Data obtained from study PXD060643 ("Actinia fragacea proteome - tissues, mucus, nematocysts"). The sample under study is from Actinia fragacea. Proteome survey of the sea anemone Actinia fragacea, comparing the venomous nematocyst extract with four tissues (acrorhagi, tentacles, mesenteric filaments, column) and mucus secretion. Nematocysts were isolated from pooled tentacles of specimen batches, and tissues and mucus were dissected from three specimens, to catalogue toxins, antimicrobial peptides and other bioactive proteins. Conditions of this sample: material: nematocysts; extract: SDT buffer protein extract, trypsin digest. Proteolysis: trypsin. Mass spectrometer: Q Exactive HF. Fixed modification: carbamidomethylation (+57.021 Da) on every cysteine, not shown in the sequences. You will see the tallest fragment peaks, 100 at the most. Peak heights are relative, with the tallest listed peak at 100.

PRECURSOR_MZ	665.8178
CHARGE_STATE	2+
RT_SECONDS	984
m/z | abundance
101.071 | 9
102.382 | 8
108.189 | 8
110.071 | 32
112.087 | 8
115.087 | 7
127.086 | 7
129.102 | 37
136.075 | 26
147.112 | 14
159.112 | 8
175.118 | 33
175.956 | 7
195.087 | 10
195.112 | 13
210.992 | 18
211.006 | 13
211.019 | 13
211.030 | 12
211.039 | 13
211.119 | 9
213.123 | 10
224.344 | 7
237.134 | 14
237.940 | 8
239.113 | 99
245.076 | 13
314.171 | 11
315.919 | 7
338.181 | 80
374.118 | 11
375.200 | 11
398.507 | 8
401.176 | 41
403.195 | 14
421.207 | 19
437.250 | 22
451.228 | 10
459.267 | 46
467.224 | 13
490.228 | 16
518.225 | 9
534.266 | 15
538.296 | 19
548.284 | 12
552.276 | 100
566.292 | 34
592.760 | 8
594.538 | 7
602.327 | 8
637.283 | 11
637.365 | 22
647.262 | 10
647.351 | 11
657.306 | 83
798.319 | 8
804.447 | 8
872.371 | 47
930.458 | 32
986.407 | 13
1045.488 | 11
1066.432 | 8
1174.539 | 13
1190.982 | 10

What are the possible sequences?
REDIENDNIGR - 99%

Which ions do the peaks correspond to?
175.118 [y1]; 459.267 [y4]; 930.458 [y8]; 1045.488 [y9]; 1174.539 [y10]; 401.176 [b3]; 872.371 [b7]; 986.407 [b8]; 657.306 [prec-NH3++]; 112.087 [immonium R-NH3]

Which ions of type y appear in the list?
y1, y4, y8, y9 and y10.